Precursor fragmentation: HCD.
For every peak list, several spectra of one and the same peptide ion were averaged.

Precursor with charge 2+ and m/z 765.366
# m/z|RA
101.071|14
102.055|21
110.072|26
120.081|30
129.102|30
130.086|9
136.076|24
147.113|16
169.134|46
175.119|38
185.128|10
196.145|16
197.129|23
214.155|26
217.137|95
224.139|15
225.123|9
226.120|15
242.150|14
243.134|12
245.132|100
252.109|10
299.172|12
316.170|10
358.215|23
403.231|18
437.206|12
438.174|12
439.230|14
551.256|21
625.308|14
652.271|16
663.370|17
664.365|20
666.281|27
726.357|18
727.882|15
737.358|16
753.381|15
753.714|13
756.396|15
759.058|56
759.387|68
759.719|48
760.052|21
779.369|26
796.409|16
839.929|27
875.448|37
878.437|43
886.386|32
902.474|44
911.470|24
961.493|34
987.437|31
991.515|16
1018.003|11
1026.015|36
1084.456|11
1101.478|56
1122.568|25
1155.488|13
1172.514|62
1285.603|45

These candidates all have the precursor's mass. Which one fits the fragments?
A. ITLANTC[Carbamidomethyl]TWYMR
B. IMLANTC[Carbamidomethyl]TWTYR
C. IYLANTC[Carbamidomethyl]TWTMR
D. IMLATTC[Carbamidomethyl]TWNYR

B; IMLANTC[Carbamidomethyl]TWTYR. The b and y ions that match come to 2 for A, 11 for B, 1 for C and 7 for D.

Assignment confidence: 99%
Fragment ions:
immonium Y: 136.076
y(1): 175.119
a(2): 217.137
b(2): 245.132
int. LAN: 299.172
int. MLA: 316.170
b(3): 358.215
y(3): 439.230
y(4): 625.308
y(5): 726.357
y(6): 886.386
y(7): 987.437
y(8)-NH3: 1084.456
y(8): 1101.478
y(9)-NH3: 1155.488
y(9): 1172.514
y(10): 1285.603